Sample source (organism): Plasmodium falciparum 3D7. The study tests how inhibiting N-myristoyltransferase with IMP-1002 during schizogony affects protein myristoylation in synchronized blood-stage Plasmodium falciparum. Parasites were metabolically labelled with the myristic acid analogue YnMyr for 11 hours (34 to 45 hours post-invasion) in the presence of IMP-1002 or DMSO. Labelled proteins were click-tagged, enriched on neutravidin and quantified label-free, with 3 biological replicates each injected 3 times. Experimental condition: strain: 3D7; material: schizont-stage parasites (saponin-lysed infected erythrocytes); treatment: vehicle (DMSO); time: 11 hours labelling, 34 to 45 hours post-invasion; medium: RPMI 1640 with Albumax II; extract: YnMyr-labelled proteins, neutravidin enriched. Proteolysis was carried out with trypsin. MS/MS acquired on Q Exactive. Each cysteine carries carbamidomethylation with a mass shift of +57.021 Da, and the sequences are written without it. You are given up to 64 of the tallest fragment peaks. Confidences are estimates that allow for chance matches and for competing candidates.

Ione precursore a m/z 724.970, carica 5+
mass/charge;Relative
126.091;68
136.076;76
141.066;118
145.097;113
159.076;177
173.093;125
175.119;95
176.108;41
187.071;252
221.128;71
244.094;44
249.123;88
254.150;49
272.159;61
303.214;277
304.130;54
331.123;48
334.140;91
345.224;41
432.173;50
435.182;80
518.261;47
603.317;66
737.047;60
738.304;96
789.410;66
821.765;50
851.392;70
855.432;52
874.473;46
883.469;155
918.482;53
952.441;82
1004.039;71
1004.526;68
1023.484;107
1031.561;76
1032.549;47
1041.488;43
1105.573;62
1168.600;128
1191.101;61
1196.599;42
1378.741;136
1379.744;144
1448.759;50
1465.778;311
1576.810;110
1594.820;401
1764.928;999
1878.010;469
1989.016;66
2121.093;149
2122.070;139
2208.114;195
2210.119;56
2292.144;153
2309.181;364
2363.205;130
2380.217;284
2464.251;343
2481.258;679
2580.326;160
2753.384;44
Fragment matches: 126.091 (Imm-K(ac)-NH3), 136.076 (Imm-Y), 145.097 (internal TA-CO), 159.076 (a2), 173.093 (internal TA), 175.119 (y1), 187.071 (b2), 221.128 (internal FT-CO), 244.094 (internal NE), 249.123 (internal FT), 254.150 (internal TAV-H2O), 272.159 (internal TAV), 303.214 (y2), 331.123 (internal SNE), 334.140 (b3), 432.173 (internal TSNE), 435.182 (b4), 738.304 (b7-H2O), 789.410 (y14-NH3++), 851.392 (b8-H2O), 874.473 (y15-NH3++), 952.441 (b9-H2O), 1004.039 (y17++), 1023.484 (b10-H2O), 1031.561 (y9), 1041.488 (b10), 1168.600 (y10), 1378.741 (y12), 1379.744 (y12 isotope), 1448.759 (y13-NH3), 1465.778 (y13), 1576.810 (y14-H2O), 1594.820 (y14), 1764.928 (y15), 1878.010 (y16), 1989.016 (y17-H2O), 2121.093 (y18), 2208.114 (y19), 2292.144 (y20-NH3), 2309.181 (y20), 2363.205 (y21-NH3), 2380.217 (y21), 2464.251 (y22-NH3), 2481.258 (y22), 2580.326 (y23)
Leading candidate: GEFTGTYITAVTATSNEIK[Acetyl]ESPLHGTQNTINKR (strong, 85%); alternatively anything else (very weak, 15%)
Modified residues: acetylation on K19
Chemical formula: C156H250N44O55
Monoisotopic mass: 3619.8118 Da
Cleavages seen: 19 of 32
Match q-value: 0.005
Protein: Avidin (AVD, P02701)
Protein positions: 51-83
Neutral mass: 3619.814 Da
Order not shown by the fragments: G1-E2, G5-A10, P22-L23, G25-N31